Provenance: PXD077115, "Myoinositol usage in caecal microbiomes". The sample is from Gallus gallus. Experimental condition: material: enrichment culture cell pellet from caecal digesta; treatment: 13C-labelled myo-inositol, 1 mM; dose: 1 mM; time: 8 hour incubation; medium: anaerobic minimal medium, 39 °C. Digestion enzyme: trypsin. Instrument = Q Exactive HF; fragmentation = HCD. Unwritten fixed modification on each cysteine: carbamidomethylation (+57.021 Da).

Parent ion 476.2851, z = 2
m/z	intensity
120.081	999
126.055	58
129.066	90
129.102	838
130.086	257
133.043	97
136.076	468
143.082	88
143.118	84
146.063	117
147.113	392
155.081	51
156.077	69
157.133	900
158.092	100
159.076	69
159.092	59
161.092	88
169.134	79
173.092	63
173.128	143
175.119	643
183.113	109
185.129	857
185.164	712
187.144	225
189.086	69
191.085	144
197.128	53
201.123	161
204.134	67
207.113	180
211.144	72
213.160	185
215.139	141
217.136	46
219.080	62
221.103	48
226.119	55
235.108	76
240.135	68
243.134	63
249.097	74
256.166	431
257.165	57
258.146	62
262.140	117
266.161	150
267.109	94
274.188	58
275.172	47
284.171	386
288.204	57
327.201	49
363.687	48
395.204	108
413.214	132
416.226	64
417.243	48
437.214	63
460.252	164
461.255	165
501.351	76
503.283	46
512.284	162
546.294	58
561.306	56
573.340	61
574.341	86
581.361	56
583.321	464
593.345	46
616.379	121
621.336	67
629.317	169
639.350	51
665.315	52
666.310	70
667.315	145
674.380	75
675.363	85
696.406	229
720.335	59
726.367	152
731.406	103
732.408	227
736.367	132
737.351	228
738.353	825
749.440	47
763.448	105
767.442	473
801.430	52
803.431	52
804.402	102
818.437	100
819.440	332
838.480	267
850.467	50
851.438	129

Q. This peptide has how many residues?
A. The peptide is 9 residues long.

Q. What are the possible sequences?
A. LAALAVEHK
Posterior probability: 99%
Next best: none close

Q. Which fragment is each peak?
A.
- y1-H2O, 129.102
- y1-NH3, 130.086
- y1, 147.113
- a2, 157.133
- b2, 185.129
- b3, 256.166
- y2-H2O, 266.161
- y2, 284.171
- int(AALA), 327.201
- y3-H2O, 395.204
- y3, 413.214
- int(AVEH), 437.214
- y4, 512.284
- y5, 583.321
- y6, 696.406
- y7, 767.442
- y8, 838.480

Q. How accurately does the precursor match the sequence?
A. We calculate m/z 476.2847, so the error is +0.8 ppm.

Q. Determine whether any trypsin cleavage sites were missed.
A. No.

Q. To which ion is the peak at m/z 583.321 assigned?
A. Assignment for m/z 583.321: y5, i.e. the last 5 residues (AVEHK), charge 1+.

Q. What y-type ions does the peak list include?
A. y1, y2, y3, y4, y5, y6, y7 and y8.